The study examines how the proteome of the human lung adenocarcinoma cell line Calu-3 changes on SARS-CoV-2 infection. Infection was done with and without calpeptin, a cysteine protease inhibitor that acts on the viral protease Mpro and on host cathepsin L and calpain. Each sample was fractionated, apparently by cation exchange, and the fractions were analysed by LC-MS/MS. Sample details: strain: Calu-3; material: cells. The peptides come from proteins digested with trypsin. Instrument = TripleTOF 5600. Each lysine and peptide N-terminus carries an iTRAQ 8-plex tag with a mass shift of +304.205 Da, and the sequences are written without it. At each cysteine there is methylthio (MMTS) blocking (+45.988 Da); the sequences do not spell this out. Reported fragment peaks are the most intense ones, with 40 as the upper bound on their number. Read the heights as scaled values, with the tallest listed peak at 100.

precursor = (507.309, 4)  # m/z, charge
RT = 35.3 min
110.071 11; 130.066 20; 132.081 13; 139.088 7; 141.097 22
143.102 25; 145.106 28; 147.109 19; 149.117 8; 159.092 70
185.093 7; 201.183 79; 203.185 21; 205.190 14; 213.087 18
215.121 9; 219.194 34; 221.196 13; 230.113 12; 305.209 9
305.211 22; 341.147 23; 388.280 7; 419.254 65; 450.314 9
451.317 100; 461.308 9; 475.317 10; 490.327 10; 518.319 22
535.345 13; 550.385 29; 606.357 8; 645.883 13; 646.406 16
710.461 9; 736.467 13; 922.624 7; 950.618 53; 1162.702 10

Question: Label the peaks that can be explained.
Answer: 159.092 [immonium W], 185.093 [int PD-CO], 213.087 [int PD], 305.211 [whole tag], 341.147 [int PDQ], 419.254 [b1], 451.317 [y1], 490.327 [a2], 518.319 [b2], 550.385 [y2], 645.883 [b6^2], 736.467 [y3], 922.624 [a3], 950.618 [b3], 1162.702 [b5]

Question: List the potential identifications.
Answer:
* NVKPDQWVK | 0.99